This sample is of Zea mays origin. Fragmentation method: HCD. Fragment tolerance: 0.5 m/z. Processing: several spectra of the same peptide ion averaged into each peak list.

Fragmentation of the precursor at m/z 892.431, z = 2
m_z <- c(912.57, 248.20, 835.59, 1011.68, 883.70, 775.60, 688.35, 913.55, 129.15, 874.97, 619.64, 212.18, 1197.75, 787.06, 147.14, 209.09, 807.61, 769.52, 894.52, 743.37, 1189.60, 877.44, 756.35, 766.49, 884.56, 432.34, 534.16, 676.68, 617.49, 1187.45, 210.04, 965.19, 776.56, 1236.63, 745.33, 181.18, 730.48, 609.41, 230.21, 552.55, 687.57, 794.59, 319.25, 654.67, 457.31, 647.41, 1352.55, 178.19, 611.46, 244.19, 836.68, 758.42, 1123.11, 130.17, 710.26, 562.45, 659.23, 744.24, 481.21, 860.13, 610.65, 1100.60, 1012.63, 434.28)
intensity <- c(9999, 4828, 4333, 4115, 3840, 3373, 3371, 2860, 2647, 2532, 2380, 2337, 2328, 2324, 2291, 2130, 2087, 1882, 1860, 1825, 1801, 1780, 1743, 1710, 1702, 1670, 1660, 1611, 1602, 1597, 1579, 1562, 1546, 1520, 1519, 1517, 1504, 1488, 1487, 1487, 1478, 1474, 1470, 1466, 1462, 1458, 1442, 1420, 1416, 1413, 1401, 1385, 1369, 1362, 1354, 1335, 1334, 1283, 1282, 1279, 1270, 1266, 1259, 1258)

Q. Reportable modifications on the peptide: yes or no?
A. Yes, as follows: carbamidomethylation on C4.

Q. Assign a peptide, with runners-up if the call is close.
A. NPSC(+57.02)QWVHSAANLATK
P(correct): 0.99
Lower-ranked matches: nothing close

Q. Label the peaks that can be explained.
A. {"147.14": "y1", "248.20": "y2", "319.25": "y3", "432.34": "y4", "617.49": "y6", "688.35": "y7", "775.60": "y8", "912.57": "y9", "1011.68": "y10", "1197.75": "y11", "787.06": "y14^2", "835.59": "y15^2", "212.18": "b2", "1352.55": "b12", "129.15": "y1-H2O", "230.21": "y2-H2O", "894.52": "y9-H2O", "756.35": "b6-NH3", "745.33": "a6", "883.70": "parent-H2O^2", "776.56": "y8 isotope", "913.55": "y9 isotope", "1012.63": "y10 isotope"}

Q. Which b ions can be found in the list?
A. b2 and b12.